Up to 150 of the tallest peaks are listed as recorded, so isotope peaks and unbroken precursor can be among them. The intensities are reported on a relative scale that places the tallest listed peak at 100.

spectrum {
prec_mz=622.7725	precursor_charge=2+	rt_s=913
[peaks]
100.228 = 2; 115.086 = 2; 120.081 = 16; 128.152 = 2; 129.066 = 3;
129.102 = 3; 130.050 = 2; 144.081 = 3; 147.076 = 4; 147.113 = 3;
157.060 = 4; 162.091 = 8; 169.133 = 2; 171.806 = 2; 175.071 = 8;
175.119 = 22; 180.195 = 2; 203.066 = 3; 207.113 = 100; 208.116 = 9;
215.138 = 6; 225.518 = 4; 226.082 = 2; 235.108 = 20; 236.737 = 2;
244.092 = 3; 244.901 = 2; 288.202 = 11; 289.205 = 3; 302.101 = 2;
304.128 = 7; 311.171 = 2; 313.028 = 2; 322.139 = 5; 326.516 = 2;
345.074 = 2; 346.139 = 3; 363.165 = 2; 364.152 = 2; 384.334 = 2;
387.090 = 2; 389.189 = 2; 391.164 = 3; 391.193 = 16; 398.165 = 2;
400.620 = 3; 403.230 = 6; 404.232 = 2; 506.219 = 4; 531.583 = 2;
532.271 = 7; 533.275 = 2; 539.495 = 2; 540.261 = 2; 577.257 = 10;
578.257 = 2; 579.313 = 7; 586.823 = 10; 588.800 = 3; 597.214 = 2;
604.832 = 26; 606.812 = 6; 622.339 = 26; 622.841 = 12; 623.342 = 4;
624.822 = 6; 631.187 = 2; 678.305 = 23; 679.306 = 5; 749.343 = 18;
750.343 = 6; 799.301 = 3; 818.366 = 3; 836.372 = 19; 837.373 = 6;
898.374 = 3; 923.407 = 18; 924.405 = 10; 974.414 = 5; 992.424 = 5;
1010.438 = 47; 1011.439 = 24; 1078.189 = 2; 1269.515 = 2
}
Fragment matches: F immonium = 120.081 | internal-SS-CO = 147.076 | internal-SS-H2O = 157.060 | internal-SS = 175.071 | y1 = 175.119 | a2 = 207.113 | a2 isotope = 208.116 | b2 = 235.108 | b3-H2O = 304.128 | b3 = 322.139 | b4-H2O = 391.164 | y3 = 391.193 | y4 = 506.219 | y5 = 577.257 | y5 isotope = 578.257 | y6 = 678.305 | y6 isotope = 679.306 | y7 = 749.343 | y7 isotope = 750.343 | y8-H2O = 818.366 | y8 = 836.372 | y8 isotope = 837.373 | y9 = 923.407 | y9 isotope = 924.405 | y10-H2O = 992.424 | y10 = 1010.438 | y10 isotope = 1011.439
Possible sequences:
* SFSSSATADTDR (0.99)
Modifications: none | Theoretical neutral mass: 1243.5317 Da | Precursor mass error: -1.0 ppm | Backbone bonds with an ion: 9 of 11 | Order not fixed by the main ion series: S1-F2, T10-D11

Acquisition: Recorded for this sample: organism: Arabidopsis thaliana; strain: Col-0; material: purified chloroplasts from rosette leaves; time: about 9 weeks after sowing; medium: potting mix, short day (10 h light); extract: PreOmics iST lysis, S-trap tryptic digest. The protease here was trypsin. Instrument: Q Exactive HF, HCD.